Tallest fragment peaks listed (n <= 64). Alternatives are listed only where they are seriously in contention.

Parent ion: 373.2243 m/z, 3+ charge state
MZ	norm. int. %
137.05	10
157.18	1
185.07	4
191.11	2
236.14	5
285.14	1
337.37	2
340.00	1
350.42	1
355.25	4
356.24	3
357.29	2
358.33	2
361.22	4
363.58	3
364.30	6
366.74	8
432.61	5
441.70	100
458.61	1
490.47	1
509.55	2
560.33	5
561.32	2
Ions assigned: 185.07 -> y1 +R[Label:13C(6)15N(4)] | 441.70 -> y7 2+ | 236.14 -> b2 +VK[Label:13C(6)15N(2)]
Proposed peptides:
1. VK[Label:13C(6)15N(2)]PSETFK[Label:13C(6)15N(2)]R[Label:13C(6)15N(4)] | 98%
Chemical formula: C31[13C]18H82N6[15N]8O14 | Monoisotopic mass: 1116.6502 Da | Intensity explained: 61% | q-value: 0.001 | Protein match: Chaperone protein DnaJ (dnaJ, A6QHC2) | Observed mass: 1116.651 Da

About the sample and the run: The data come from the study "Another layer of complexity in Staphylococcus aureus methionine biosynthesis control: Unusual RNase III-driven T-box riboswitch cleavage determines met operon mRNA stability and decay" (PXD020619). The sample material stems from Staphylococcus aureus subsp. aureus str. Newman. The digesting enzyme was trypsin. Frag. method: CID. Fragment masses are of low resolution, good to about 0.5 m/z.